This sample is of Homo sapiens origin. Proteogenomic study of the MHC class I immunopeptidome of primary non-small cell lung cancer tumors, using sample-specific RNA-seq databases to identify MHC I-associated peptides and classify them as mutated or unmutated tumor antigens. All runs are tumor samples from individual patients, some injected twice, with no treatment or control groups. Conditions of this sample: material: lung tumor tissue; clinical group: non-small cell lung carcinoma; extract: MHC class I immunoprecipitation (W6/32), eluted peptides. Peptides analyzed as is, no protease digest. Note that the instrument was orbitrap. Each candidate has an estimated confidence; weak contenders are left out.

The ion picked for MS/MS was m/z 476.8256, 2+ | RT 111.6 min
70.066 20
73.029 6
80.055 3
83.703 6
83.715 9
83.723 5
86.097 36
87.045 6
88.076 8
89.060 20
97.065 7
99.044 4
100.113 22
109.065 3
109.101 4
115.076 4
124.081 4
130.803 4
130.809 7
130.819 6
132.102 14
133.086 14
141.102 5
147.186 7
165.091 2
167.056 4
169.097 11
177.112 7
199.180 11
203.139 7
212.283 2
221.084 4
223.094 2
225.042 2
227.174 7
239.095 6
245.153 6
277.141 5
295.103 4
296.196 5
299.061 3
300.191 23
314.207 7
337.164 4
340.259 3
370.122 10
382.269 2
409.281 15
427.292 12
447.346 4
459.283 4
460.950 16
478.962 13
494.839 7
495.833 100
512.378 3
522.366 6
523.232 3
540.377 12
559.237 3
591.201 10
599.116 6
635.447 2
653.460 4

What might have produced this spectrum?
LLLSLLPAL - 0.99

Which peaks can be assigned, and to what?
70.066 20 immonium P
73.029 6 ?
80.055 3 ?
83.703 6 ?
83.715 9 ?
83.723 5 ?
86.097 36 immonium L/I
87.045 6 ?
88.076 8 ?
89.060 20 ?
97.065 7 ?
99.044 4 ?
100.113 22 ?
109.065 3 ?
109.101 4 ?
115.076 4 ?
124.081 4 ?
130.803 4 ?
130.809 7 ?
130.819 6 ?
132.102 14 y1
133.086 14 ?
141.102 5 ?
147.186 7 ?
165.091 2 ?
167.056 4 ?
169.097 11 ?
177.112 7 ?
199.180 11 a2
203.139 7 y2
212.283 2 ?
221.084 4 ?
223.094 2 ?
225.042 2 ?
227.174 7 b2
239.095 6 ?
245.153 6 ?
277.141 5 ?
295.103 4 ?
296.196 5 internal LLS-18
299.061 3 ?
300.191 23 y3
314.207 7 internal LLS
337.164 4 ?
340.259 3 b3
370.122 10 ?
382.269 2 ?
409.281 15 b4-18
427.292 12 b4
447.346 4 ?
459.283 4 ?
460.950 16 ?
478.962 13 ?
494.839 7 ?
495.833 100 ?
512.378 3 a5
522.366 6 b5-18
523.232 3 ?
540.377 12 b5
559.237 3 ?
591.201 10 ?
599.116 6 ?
635.447 2 b6-18
653.460 4 b6